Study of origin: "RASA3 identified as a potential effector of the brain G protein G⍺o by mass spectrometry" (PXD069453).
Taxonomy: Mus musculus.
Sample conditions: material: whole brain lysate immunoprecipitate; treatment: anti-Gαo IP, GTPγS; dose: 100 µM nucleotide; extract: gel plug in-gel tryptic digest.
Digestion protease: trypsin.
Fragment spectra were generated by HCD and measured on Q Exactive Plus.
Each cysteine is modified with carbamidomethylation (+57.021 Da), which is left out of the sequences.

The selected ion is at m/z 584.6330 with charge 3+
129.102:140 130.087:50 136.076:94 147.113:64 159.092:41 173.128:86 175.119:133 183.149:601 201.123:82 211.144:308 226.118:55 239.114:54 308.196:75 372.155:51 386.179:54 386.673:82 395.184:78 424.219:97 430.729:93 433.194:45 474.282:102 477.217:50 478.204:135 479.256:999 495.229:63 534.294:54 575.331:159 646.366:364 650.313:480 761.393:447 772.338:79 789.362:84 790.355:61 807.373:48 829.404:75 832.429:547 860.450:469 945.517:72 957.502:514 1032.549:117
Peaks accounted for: y1 (175.119), y3 (474.282), y4 (575.331), y5 (646.366), y6 (761.393), y7 (832.429), y8 (945.517), y9 (1032.549), b4 (495.229), b7 (807.373), b2-H2O (239.114), b4-H2O (477.217), b4-NH3 (478.204), b7-H2O (789.362), b7-H2O(2+) (395.184), W immonium (159.092)
Proposed peptides:
  QQHTPQSLADATWIR (secure)
Modifications: none | Molecular formula: C76H118N24O24 | Theoretical neutral mass: 1750.8751 Da | Precursor error: +1.2 ppm | Share of listed intensity explained: 35% | Bonds covered: 9 of 14 | Source protein: Myosin phosphatase Rho-interacting protein (Mprip, Q5SWZ5) | Position in protein: 1497-1511 | Taxon: Mus musculus | Measured neutral mass: 1750.877 Da | Order not fixed by the main ion series: Q1-T4, P5-Q6, W13-I14